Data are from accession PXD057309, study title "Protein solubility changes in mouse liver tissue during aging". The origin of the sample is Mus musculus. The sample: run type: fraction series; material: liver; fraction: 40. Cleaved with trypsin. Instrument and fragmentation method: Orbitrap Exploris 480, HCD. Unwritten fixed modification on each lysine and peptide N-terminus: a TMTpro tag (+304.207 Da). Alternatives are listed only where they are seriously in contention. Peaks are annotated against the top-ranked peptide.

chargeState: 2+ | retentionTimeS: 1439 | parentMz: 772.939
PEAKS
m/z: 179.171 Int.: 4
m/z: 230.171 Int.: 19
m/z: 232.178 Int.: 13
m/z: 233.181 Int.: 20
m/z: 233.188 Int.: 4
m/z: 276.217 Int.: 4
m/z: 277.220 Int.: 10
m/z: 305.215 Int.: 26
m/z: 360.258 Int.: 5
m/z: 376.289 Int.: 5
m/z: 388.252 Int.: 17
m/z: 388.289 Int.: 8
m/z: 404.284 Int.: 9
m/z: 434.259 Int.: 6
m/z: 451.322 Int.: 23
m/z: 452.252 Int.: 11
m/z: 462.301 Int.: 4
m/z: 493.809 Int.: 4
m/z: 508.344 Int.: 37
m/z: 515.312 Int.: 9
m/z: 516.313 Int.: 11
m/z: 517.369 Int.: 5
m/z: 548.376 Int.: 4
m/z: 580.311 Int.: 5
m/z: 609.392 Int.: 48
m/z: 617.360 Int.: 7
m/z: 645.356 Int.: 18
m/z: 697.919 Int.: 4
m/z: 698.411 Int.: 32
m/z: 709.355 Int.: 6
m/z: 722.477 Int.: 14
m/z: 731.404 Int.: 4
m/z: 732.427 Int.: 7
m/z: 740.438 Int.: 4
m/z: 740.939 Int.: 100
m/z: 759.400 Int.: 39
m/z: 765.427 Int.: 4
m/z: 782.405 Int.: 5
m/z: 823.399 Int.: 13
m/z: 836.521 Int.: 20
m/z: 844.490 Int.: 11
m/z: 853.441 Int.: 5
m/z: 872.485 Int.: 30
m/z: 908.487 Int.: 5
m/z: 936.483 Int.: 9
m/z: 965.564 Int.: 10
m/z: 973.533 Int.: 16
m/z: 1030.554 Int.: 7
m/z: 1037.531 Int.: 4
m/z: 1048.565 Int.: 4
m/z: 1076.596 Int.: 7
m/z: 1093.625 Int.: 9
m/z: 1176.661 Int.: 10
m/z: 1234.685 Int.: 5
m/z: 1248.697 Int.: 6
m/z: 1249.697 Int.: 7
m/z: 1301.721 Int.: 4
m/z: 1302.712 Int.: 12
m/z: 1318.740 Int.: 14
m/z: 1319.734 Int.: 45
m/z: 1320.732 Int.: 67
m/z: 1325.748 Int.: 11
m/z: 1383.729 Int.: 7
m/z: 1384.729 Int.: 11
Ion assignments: {"intact tag": 305.22, "y1": 451.32, "b1": 452.25, "y2": 508.34, "b2-64": 516.31, "b2": 580.31, "y3": 609.39, "b3-64": 645.36, "b3": 709.36, "y4": 722.48, "precursor-64(2+)": 740.94, "b4-64": 759.40, "b4": 823.40, "y5": 836.52, "b5-64": 872.49, "a5": 908.49, "b5": 936.48, "y6": 965.56, "b6-64": 973.53, "b7-64": 1030.55, "b6": 1037.53, "y7-17": 1076.60, "y7": 1093.63}
Candidate peptides:
#1 M(ox)QENITGK - 99%
PTMs: oxidation on M1; Molecular formula: C53[13C]14H115N13[15N]4O21S; Calculated mass: 1543.8525 Da; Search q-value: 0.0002; From protein: Ribosomal L1 domain-containing protein 1 (Rsl1d1, Q8BVY0); Protein's organism: Mus musculus; Neutral mass: 1543.863 Da